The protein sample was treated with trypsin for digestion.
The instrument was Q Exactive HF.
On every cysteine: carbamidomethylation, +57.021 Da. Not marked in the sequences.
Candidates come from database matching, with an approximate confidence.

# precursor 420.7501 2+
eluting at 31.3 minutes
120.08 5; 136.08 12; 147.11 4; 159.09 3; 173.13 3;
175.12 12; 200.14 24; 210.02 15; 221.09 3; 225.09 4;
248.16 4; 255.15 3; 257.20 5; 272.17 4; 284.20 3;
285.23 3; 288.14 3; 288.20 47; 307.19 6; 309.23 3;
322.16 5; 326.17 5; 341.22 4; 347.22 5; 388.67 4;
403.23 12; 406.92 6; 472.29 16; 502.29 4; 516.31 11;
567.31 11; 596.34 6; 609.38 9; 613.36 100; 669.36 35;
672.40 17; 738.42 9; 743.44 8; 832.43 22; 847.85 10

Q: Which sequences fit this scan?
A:
1. NLPLDIR, probability 0.99

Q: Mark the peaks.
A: 175.12 y1 | 288.20 y2 | 403.23 y3 | 516.31 y4 | 613.36 y5 | 307.19 y5^2 | 596.34 y5-NH3 | 200.14 a2 | 326.17 internal PLD

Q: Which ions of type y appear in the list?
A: y1, y2, y3, y4 and y5.